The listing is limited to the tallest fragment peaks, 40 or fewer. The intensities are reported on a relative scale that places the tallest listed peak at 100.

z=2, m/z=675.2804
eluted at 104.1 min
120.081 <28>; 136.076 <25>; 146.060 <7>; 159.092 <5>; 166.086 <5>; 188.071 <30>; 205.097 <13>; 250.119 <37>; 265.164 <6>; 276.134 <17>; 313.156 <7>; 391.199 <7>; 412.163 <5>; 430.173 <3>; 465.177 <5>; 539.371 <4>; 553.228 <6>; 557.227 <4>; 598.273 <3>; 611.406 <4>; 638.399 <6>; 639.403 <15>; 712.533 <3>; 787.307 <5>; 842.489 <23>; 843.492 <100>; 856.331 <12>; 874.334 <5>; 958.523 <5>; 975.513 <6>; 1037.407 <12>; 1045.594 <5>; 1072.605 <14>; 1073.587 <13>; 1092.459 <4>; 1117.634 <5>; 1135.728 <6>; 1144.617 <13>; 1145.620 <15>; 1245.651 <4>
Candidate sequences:
  HYEPMESYFF	99%
Mods: none
Theoretical neutral mass: 1348.5434 Da
Error: +2.1 ppm
Explained intensity: 22%
Backbone bonds with an ion: 5 of 9
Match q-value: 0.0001
Source protein: Pleckstrin homology domain-containing family S member 1 (PLEKHS1, Q5SXH7)
Species: Homo sapiens
Neutral mass: 1348.546 Da
Matched peaks: F immonium 120.081, Y immonium 136.076, b8 1037.407, b7-H2O 856.331, y2 313.156, b6 787.307, b7 874.334, y1 166.086, b3-H2O 412.163, b3 430.173

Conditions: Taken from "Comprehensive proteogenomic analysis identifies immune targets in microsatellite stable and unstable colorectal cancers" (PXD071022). The biological source of the sample is Homo sapiens. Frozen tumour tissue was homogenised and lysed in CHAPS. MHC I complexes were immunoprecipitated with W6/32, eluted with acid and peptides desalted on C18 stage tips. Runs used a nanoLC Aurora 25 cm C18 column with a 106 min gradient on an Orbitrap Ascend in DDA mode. Experimental condition: material: primary tumor tissue (sigmoid colon); clinical group: colon adenocarcinoma; extract: HLA class I peptides (W6/32 immunoprecipitation). No digest: the peptides were measured without adding a protease. The spectra were recorded on Orbitrap Ascend.